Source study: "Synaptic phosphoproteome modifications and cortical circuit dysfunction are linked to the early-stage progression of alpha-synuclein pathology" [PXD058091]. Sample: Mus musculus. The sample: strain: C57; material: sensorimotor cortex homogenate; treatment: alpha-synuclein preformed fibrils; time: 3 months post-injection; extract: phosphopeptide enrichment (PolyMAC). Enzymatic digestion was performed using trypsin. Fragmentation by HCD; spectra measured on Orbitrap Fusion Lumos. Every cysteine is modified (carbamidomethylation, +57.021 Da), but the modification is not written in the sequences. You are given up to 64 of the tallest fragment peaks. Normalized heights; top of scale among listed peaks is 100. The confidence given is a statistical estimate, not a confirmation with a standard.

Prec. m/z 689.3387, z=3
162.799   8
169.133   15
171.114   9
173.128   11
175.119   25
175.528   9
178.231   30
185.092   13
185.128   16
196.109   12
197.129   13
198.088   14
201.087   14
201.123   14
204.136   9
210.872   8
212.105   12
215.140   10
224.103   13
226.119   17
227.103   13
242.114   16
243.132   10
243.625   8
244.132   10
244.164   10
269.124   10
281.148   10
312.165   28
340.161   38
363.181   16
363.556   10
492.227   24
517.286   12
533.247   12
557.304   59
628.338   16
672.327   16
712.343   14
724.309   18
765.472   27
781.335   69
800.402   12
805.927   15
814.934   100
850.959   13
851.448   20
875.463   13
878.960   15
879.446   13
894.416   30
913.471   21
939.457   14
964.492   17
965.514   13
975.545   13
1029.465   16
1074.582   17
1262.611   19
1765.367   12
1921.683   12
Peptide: AAS(+79.97)GAPLRPATVLGTMEMGR (0.99)
Elemental formula: C83H145N26O29PS2
Share of listed intensity explained: 40%
Backbone bonds with an ion: 9 of 19
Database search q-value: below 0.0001
From protein: Aflatoxin B1 aldehyde reductase member 2 (Akr7a2, Q8CG76)
Residues: 38-57
Organism: Mus musculus
Interpreted peaks: 814.934 = y15 2+ | 781.335 = y7 | 340.161 = b5-H3PO4 | 894.416 = y8 | 175.119 = y1 | 492.227 = y4 | 913.471 = y18-H3PO4 2+ | 1262.611 = y12 | 724.309 = y6 | 226.119 = int GAP | 363.181 = y3 | 805.927 = y15-H2O 2+ | 878.960 = y17 2+ | 975.545 = b11-H3PO4 | 212.105 = b3-H3PO4 | 269.124 = b4-H3PO4